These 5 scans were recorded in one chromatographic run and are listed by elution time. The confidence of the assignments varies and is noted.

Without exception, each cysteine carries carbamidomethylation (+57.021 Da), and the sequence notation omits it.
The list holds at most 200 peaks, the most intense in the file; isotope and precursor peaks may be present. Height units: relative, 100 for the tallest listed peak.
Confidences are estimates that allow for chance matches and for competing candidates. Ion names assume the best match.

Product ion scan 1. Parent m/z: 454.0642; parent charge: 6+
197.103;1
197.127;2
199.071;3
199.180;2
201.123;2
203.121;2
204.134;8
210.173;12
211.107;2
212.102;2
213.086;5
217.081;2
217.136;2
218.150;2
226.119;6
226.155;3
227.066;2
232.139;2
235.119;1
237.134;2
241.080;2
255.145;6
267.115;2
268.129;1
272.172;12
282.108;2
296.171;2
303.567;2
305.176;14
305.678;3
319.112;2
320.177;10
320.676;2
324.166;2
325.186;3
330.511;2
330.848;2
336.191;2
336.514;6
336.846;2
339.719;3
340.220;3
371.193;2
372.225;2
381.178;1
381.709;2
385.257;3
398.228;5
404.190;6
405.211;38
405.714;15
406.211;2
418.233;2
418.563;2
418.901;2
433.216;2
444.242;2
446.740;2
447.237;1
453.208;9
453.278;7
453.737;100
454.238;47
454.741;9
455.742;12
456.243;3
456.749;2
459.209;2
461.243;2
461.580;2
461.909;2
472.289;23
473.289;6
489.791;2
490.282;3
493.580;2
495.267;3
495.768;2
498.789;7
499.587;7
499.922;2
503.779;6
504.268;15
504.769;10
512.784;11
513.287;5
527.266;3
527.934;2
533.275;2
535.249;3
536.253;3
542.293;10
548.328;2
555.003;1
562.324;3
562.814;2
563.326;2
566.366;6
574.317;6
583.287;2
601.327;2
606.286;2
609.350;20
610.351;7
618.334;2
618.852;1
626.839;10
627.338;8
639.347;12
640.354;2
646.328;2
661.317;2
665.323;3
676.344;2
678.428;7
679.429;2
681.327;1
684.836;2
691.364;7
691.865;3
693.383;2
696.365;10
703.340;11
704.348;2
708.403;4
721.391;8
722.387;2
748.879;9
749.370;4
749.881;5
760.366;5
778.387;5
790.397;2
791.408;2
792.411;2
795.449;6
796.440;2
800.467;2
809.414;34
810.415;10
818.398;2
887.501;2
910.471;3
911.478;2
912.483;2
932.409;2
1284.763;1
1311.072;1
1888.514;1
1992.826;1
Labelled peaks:
272.172 y2 +PR
385.257 y3 +I
472.289 y4 +S
609.350 y5 +H
305.176 y5++
795.449 y7 +SV
398.228 y7++
910.471 y8 +N(deam)
455.742 y8++
504.268 y9++ +P
336.514 y9+++
226.155 b2 +KP
566.366 b5 +QVL
800.467 b7 +PH
887.501 b8 +S
512.784 b9++ +H
562.324 b10++ +V
626.839 b11++ +E
418.233 b11+++
691.364 b12++ +E
461.243 b12+++
748.879 b13++ +D
499.587 b13+++
533.275 b14+++ +T
255.145 y2-NH3
296.171 y5-H2O++
446.740 y8-H2O++
495.267 y9-H2O++
503.779 b9-H2O++
618.334 b11-NH3++
790.397 b14-H2O++
199.071 int(DT-H2O)
201.123 int(SI)
213.086 int(DP)
217.081 int(DT)
226.119 int(PQ)
235.119 int(PH)
237.134 int(HV)
324.166 int(SHV)
325.186 int(PQV)
453.208 int(SHVE)
459.209 int(PHSH)
305.678 y5++ iso1
336.846 y9+++ iso1
447.237 y8-H2O++ iso1
456.243 y8++ iso1
456.749 y8++ iso2
461.580 b12+++ iso1
473.289 y4 iso1
495.768 y9-H2O++ iso1
499.922 b13+++ iso1
504.769 y9++ iso1
513.287 b9++ iso1
610.351 y5 iso1
627.338 b11++ iso1
691.865 b12++ iso1
911.478 y8 iso1
912.483 y8 iso2
Best match: KPQVLPHSHVEEDTDPN(deam)SVHSIPR
Conf.: fairly confident
Also possible: nothing close
Mods: deamidation on N17
Theoretical neutral mass: 2718.3362 Da
Matched intensity: 37%
Species: Homo sapiens
Order not fixed by the main ion series: K1-P2, Q3-L5, P6-H7, S18-V19, P23-R24

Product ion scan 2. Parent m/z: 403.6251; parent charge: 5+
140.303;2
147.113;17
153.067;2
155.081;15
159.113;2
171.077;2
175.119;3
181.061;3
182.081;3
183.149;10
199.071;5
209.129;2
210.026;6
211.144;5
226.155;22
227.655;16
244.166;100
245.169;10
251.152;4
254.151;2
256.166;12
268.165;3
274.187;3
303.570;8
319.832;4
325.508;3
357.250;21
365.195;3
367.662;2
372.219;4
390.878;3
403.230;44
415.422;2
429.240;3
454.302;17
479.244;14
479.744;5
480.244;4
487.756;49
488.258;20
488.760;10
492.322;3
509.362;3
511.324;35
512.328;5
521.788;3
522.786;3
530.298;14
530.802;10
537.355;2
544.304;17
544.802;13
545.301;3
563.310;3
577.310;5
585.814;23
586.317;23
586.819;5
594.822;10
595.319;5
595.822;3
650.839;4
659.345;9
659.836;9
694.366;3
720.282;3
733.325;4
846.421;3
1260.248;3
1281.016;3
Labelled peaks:
147.113 y1 +K
244.166 y2 +P
357.250 y3 +L
454.302 y4 +P
227.655 y4++
511.324 y5 +G
256.166 y5++
372.219 b6++
429.240 b7++ +N
226.155 y2-H2O
155.081 int(GP)
183.149 int(PL-CO)
211.144 int(PL)
251.152 int(LH)
254.151 int(VGP)
268.165 int(GPL)
365.195 int(HIN)
245.169 y2 iso1
512.328 y5 iso1
Best match: KLHINHNN(deam)LTESVGPLPK at M+2
Conf.: leaning
Also possible: KLHINHN(deam)NLTESVGPLPK at M+2, doubtful
Species: Homo sapiens

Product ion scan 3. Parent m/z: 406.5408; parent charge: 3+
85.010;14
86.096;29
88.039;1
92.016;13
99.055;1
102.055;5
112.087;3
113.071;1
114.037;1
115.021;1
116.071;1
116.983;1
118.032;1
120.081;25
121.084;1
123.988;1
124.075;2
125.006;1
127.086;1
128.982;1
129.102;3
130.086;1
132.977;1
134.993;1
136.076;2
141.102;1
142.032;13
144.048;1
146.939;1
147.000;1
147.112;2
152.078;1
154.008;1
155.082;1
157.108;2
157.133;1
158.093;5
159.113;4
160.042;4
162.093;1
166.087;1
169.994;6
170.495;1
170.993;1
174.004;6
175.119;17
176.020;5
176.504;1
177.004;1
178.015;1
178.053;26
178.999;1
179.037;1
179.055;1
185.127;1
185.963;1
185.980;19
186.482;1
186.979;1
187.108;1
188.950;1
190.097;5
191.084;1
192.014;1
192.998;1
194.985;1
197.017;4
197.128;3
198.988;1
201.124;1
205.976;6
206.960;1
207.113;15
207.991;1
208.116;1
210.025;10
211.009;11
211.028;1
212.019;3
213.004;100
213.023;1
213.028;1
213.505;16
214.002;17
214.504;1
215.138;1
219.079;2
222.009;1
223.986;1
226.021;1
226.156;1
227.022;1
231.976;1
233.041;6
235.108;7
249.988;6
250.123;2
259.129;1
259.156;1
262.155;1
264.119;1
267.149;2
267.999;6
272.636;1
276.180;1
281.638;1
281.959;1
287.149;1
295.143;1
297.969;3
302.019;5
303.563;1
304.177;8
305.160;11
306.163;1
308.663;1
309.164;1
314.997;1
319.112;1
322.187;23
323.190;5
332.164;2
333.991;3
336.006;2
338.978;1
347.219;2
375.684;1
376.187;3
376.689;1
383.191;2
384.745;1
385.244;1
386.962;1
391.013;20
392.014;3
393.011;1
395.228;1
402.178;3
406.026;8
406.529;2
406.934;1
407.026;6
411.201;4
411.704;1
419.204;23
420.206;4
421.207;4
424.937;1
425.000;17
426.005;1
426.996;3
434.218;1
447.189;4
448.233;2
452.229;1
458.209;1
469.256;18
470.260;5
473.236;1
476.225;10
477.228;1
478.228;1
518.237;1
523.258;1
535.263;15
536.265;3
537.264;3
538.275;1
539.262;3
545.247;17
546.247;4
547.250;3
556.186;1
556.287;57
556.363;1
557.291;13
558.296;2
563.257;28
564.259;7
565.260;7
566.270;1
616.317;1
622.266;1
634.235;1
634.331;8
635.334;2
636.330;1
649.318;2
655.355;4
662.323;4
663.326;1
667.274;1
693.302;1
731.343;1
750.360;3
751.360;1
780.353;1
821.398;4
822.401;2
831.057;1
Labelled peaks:
175.119 y1 +R
322.187 y2 +F
469.256 y3 +F
556.287 y4 +S
655.355 y5 +V
304.177 b2 +RF
419.204 b3 +N(deam)
476.225 b4 +G
563.257 b5 +S
662.323 b6 +V
157.108 y1-H2O
158.093 y1-NH3
305.160 y2-NH3
452.229 y3-NH3
538.275 y4-H2O
539.262 y4-NH3
287.149 b2-NH3
402.178 b3-NH3
545.247 b5-H2O
731.343 b7-H2O
276.180 a2
448.233 a4
535.263 a5
634.331 a6
421.207 int(SVSF)
112.087 imm. R-NH3
120.081 imm. F
121.084 imm. F iso1
306.163 y2-NH3 iso1
323.190 y2 iso1
420.206 b3 iso1
470.260 y3 iso1
477.228 b4 iso1
536.265 a5 iso1
546.247 b5-H2O iso1
547.250 b5-H2O iso2
557.291 y4 iso1
558.296 y4 iso2
564.259 b5 iso1
635.334 a6 iso1
663.326 b6 iso1
Best match: RFN(deam)GSVSFFR
Conf.: fairly confident
Also possible: nothing close
Mods: deamidation on N3
Theoretical neutral mass: 1216.5989 Da
Matched intensity: 38%
Species: Homo sapiens
Order not fixed by the main ion series: R1-F2

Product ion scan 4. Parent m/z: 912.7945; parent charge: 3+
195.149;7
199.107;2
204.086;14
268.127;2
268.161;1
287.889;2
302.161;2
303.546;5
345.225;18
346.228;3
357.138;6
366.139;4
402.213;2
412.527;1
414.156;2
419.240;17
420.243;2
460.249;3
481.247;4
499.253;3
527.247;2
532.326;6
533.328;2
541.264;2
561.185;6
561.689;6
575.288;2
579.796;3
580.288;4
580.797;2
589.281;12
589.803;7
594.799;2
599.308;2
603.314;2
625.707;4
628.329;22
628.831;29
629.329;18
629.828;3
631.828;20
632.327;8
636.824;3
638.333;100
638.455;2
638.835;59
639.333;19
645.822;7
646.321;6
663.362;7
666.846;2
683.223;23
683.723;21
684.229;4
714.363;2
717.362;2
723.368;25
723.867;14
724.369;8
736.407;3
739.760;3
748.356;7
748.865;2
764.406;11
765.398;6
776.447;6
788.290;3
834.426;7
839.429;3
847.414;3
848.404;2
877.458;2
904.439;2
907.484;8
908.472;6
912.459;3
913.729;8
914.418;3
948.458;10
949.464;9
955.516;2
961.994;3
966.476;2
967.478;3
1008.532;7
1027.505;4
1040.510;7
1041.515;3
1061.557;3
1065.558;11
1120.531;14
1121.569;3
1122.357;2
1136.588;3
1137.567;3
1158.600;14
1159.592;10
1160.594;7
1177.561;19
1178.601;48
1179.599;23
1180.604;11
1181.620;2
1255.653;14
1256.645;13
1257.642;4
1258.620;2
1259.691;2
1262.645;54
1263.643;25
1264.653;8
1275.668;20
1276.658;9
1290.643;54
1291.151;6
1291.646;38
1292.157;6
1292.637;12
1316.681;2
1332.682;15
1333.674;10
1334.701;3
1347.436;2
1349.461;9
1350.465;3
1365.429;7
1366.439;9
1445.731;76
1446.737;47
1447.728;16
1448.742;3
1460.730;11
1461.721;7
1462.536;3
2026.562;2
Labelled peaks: no assignments
Best match: no peptide assigned

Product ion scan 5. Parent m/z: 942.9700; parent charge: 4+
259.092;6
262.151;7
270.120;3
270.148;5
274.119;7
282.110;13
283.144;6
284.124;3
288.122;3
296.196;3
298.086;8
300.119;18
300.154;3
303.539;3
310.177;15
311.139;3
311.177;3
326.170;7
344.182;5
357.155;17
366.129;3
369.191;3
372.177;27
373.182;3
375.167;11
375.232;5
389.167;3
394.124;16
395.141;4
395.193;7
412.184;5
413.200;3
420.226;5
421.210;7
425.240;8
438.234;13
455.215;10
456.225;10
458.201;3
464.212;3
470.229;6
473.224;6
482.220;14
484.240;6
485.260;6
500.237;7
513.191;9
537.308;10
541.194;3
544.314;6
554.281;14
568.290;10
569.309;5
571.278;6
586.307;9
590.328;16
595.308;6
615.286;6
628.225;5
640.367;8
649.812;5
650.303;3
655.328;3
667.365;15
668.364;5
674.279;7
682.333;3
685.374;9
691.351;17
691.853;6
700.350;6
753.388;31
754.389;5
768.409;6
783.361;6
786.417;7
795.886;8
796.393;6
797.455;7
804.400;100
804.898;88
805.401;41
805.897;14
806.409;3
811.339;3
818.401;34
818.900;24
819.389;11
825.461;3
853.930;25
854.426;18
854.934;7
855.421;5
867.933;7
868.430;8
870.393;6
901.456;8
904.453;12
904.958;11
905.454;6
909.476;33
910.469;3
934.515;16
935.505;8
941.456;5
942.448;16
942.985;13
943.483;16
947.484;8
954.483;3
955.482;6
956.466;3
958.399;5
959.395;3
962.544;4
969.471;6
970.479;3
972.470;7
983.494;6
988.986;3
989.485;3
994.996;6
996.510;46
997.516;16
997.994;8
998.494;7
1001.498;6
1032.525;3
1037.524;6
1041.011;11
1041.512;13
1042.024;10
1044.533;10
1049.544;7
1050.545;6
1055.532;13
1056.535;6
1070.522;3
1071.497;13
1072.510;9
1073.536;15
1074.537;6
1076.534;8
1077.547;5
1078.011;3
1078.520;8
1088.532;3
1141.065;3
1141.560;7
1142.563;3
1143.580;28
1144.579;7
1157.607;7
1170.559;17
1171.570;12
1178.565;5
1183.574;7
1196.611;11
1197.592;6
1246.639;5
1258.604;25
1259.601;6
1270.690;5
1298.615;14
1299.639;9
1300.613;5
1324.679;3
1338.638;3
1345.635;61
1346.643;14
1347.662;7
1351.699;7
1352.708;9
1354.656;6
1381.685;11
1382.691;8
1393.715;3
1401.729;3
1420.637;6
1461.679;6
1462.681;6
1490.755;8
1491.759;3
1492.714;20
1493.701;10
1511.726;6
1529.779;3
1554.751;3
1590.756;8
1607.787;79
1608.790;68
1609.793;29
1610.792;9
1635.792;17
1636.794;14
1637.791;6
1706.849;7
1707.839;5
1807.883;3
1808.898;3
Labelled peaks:
310.177 y2 +YK
438.234 y3 +Q
537.308 y4 +V
797.455 y6 +FL
934.515 y7 +H
1049.544 y8 +D
1196.611 y9 +F
1324.679 y10 +Q
1381.685 y11 +G
691.351 y11++
1607.787 y13 +PE
804.400 y13++
1706.849 y14 +V
853.930 y14++
1807.883 y15 +T
904.453 y15++
1041.011 y17++ +SW
1141.065 y19++ +SL
1197.592 y20++ +L
1590.756 y28++
372.177 b3 +LEE
485.260 b4 +L
586.307 b5 +T
685.374 b6 +V
786.417 b7 +T
901.456 b8 +D
1073.536 b10 +AT
420.226 y3-H2O
421.210 y3-NH3
1032.525 y8-NH3
682.333 y11-H2O++
1492.714 y12-H2O
795.886 y13-NH3++
988.986 y16-NH3++
1088.532 y18-H2O++
1338.638 y23-NH3++
568.290 b5-H2O
667.365 b6-H2O
768.409 b7-H2O
954.483 b9-H2O
1055.532 b10-H2O
1354.656 b13-H2O
1554.751 b15-H2O
344.182 a3
259.092 int(EE)
274.119 int(SW)
282.110 int(PDS-H2O)
284.124 int(PEG)
300.119 int(PDS)
326.170 int(VPE)
357.155 int(SWT-H2O)
375.167 int(SWT)
389.167 int(TDAT)
412.184 int(PEGQ)
413.200 int(PDSL)
473.224 int(EELT)
500.237 int(PDSLS)
674.279 int(PEGQFD)
311.177 y2 iso1
373.182 b3 iso1
668.364 b6-H2O iso1
691.853 y11++ iso1
796.393 y13-NH3++ iso1
804.898 y13++ iso1
805.401 y13++ iso2
805.897 y13++ iso3
854.426 y14++ iso1
854.934 y14++ iso2
904.958 y15++ iso1
905.454 y15++ iso2
955.482 b9-H2O iso1
989.485 y16-NH3++ iso1
1041.512 y17++ iso1
1050.545 y8 iso1
1056.535 b10-H2O iso1
1074.537 b10 iso1
1141.560 y19++ iso1
1382.691 y11 iso1
1608.790 y13 iso1
1609.793 y13 iso2
1610.792 y13 iso3
1707.839 y14 iso1
1808.898 y15 iso1
Best match: LEELTVTDATPDSLSLSWTVPEGQFDHFLVQYK at M+3
Conf.: confident
Also possible: nothing close
Mods: none
Theoretical neutral mass: 3764.8461 Da
Matched intensity: 50%
Species: Homo sapiens
Order not fixed by the main ion series: L1-E3, A9-T10, P11-S13, S15-L16, S17-W18, P21-E22, F28-L29, Y32-K33

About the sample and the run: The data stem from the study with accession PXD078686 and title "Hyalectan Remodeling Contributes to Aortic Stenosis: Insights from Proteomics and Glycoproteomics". The biological source of the sample is Homo sapiens. The sample: material: aortic valve leaflet; extract: 4 M guanidine hydrochloride extract (core matrisome), deglycosylated. The protease here was trypsin. These are HCD spectra acquired on Q Exactive HF.